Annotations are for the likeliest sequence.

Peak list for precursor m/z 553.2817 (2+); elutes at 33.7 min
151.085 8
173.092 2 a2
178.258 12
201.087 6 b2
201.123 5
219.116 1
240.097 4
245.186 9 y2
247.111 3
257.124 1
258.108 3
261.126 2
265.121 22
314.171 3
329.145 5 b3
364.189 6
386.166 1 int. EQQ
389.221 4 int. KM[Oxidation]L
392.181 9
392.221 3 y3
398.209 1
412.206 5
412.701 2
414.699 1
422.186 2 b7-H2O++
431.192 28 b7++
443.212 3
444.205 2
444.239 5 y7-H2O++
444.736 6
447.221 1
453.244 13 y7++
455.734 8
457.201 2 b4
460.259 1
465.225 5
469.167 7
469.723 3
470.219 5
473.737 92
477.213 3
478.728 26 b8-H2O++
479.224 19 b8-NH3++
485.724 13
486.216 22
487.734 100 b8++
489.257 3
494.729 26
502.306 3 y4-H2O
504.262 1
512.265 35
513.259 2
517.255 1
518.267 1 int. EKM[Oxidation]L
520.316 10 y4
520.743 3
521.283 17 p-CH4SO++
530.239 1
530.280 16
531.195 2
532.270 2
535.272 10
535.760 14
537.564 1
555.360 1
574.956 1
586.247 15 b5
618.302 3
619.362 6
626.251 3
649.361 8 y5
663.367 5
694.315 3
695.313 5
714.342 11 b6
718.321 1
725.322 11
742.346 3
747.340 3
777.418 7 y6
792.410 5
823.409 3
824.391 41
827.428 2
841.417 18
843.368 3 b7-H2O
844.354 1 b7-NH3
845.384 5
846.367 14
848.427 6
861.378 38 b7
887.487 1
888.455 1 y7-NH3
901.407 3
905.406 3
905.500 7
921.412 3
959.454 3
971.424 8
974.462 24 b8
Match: AEQQEKM[Oxidation]LI
Assignment confidence: near certain
Formula: C46H80N12O17S | Bond coverage: 7 of 8 | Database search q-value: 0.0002 | Taxon: Homo sapiens | Order not fixed by the main ion series: A1-E2

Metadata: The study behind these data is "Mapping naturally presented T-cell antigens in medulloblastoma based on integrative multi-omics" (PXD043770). The biological material was derived from Homo sapiens. Sample details: material: brain tumor tissue; clinical group: medulloblastoma; extract: HLA class I immunoprecipitation (W6/32). Which protease was used? None; the peptides were measured undigested. Spectra were acquired by CID fragmentation; the instrument was Orbitrap Fusion Lumos.